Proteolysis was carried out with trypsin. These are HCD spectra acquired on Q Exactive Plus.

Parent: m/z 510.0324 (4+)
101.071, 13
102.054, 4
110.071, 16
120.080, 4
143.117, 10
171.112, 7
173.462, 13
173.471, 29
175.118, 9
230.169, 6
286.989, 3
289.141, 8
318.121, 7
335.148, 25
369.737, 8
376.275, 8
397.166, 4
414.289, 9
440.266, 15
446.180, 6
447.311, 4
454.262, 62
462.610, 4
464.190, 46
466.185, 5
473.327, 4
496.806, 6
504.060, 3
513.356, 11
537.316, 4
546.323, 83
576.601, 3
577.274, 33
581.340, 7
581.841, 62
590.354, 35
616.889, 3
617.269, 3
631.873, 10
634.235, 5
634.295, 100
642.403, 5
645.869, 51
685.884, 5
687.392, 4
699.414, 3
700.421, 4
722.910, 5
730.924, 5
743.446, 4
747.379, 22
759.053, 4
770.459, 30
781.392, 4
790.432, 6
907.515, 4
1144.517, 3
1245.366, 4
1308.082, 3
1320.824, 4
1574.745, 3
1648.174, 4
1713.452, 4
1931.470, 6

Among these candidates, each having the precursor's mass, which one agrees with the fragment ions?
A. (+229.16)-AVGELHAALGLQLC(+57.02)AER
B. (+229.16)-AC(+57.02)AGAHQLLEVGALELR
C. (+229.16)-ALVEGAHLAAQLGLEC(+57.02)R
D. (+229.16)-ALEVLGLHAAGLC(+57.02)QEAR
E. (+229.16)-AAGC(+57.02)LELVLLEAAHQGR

The answer is C. Matches (b and y ions) = 5 for A, 1 for B, 18 for C, 3 for D and 1 for E.

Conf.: firm
Identified fragments:
634.295  y(5)
546.323  b(9)(2+)
454.262  b(7)(2+)
581.841  b(10)(2+)
645.869  b(11)(2+)
464.190  y(3)
577.274  y(4)
770.459  b(6)
335.148  y(2)
747.379  y(6)
110.071  imm. H
101.071  imm. Q
513.356  b(3)
143.117  internal LG-CO
414.289  b(2)
175.118  y(1)
289.141  y(4)(2+)
171.112  internal LG
318.121  y(2)-NH3
446.180  y(3)-H2O
230.169  whole tag
730.924  b(13)(2+)
642.403  b(4)
907.515  b(7)
102.054  imm. E
537.316  b(9)-H2O(2+)
699.414  b(5)
617.269  y(5)-NH3